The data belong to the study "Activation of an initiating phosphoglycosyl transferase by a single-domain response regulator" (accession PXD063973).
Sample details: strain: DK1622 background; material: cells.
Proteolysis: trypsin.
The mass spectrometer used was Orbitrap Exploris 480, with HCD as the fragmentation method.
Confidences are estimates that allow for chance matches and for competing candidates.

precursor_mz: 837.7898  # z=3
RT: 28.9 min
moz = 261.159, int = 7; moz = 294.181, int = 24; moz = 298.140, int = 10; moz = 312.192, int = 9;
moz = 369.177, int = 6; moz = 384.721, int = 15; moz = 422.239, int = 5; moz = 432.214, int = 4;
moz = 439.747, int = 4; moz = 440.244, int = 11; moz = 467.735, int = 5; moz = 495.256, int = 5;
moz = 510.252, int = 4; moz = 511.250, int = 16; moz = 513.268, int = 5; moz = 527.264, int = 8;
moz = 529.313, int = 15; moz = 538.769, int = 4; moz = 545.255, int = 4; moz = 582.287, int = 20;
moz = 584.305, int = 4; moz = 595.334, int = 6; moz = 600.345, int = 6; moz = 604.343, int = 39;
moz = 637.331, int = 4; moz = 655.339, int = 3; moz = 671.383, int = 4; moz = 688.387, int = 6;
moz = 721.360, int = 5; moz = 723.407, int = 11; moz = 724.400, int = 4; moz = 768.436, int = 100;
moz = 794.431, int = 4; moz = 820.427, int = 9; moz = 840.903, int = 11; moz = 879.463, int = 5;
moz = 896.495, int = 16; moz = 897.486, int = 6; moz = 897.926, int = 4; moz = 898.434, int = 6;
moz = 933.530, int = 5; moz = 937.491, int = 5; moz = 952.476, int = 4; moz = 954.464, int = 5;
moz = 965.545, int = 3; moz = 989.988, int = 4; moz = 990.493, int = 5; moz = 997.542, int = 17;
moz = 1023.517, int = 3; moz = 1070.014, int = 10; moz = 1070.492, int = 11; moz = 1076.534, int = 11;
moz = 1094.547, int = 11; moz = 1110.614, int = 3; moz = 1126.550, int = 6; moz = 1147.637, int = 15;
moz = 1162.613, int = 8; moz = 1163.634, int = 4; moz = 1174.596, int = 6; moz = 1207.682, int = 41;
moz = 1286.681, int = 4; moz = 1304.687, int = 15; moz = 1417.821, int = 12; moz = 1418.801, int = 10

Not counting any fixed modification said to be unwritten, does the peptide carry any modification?
No, none to report.

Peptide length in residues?
27 residues in total.

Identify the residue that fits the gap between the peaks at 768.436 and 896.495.
The gap is 128.059, which matches glutamine (Q), residue mass 128.059.

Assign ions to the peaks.
- 294.181: internal-PLT-H2O
- 298.140: internal-PAE
- 312.192: internal-PLT
- 369.177: internal-APAE
- 384.721: y8²⁺
- 439.747: y9-H2O²⁺
- 440.244: y9-NH3²⁺
- 511.250: b6
- 513.268: internal-PVTGSA
- 529.313: y5
- 582.287: b7
- 595.334: y12-H2O²⁺
- 600.345: y6
- 604.343: y12²⁺
- 671.383: y7
- 768.436: y8
- 879.463: b10
- 896.495: y9
- 965.545: y20²⁺
- 997.542: y10
- 1023.517: b12
- 1076.534: b13-H2O
- 1094.547: b13
- 1110.614: y11
- 1207.682: y12
- 1286.681: b15-H2O
- 1304.687: b15
- 1417.821: y14

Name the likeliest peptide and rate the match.
AAPAEAAPVTGSAPIPLTQPAAPSGLR
Conf.: secure

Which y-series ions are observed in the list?
y5, y6, y7, y8, y9, y10, y11, y12, y14 and y20.

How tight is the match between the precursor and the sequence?
The theoretical value, m/z 837.7904, yields a relative error of -0.7 ppm.